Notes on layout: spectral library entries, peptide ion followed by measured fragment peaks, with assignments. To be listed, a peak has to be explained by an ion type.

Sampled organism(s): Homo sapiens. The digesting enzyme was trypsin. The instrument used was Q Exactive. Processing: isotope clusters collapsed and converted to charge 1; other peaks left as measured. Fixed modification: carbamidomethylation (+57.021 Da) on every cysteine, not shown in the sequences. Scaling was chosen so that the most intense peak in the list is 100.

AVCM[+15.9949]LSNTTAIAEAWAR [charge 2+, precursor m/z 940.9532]
• peak_mz 133.04, i 21, assignment imm(C(cam))
• peak_mz 159.09, i 9, assignment imm(W)
• peak_mz 171.11, i 9, assignment b2
• peak_mz 175.12, i 26, assignment y1
• peak_mz 331.15, i 21, assignment b3
• peak_mz 432.24, i 8, assignment y3
• peak_mz 478.19, i 10, assignment b4
• peak_mz 503.28, i 24, assignment y4
• peak_mz 703.36, i 41, assignment y6
• peak_mz 816.43, i 13, assignment y7
• peak_mz 887.47, i 32, assignment y8
• peak_mz 988.53, i 28, assignment y9
• peak_mz 1089.58, i 40, assignment y10
• peak_mz 1203.62, i 47, assignment y11
• peak_mz 1273.63, i 16, assignment y12-NH3
• peak_mz 1290.65, i 100, assignment y12
• peak_mz 1385.72, i 11, assignment y13-H2O
• peak_mz 1403.74, i 34, assignment y13
• peak_mz 1486.77, i 14, assignment y14-CH4SO
Reliability: near certain, 99%